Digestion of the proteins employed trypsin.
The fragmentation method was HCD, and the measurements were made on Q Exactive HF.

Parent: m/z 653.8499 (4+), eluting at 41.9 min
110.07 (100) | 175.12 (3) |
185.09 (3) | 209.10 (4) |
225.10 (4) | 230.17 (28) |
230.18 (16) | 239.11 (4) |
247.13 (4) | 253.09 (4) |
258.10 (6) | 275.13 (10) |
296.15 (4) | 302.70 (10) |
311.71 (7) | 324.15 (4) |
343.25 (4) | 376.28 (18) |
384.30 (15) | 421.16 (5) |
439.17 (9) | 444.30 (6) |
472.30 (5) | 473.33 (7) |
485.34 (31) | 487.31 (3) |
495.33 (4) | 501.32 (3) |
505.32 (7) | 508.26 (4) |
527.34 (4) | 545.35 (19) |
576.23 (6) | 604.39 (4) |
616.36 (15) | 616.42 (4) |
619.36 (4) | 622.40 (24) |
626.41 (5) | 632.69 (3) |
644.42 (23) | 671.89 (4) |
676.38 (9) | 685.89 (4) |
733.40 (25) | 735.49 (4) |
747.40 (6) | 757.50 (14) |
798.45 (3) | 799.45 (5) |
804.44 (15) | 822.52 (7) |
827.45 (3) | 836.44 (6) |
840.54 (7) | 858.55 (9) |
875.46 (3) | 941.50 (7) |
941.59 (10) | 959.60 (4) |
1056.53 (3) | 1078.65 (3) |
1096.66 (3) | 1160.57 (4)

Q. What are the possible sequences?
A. (tmt)-LTTVLTTHHHWDHAGGNEK(tmt)
Probability: 0.99

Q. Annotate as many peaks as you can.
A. y1 +K(tmt) 376.28; y2 +E 505.32; y3 +N 619.36; y4 +G 676.38; y5 +G 733.40; y6 +A 804.44; y7 +H 941.50; y8 +D 1056.53; b1 +(tmt)-L 343.25; b2 +T 444.30; b3 +T 545.35; b4 +V 644.42; b5 +L 757.50; b6 +T 858.55; b7 +T 959.60; b8 +H 1096.66; b10^2+ +HH 685.89; b12^2+ +WD 836.44; y2-H2O 487.31; b3-H2O 527.34; b4-H2O 626.41; b6-H2O 840.54; b7-H2O 941.59; b8-H2O 1078.65; a4 616.42; int. HA 209.10; int. DH-CO 225.10; int. TH 239.11; int. HH-CO 247.13; int. DH 253.09; int. HH 275.13; int. HW-CO 296.15; int. HW 324.15; int. HWD 439.17; int. HHWD 576.23; H immonium 110.07; tag ion 230.17

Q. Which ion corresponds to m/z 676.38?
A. m/z 676.38 represents y4, namely the last 4 residues (GNEK), charge 1+.

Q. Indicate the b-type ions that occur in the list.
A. b1, b2, b3, b4, b5, b6, b7, b8, b10 and b12.

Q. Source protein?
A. Hydroxyacylglutathione hydrolase, mitochondrial (HAGH, Q16775), residues 95 to 113.

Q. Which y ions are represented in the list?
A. y1, y2, y3, y4, y5, y6, y7 and y8.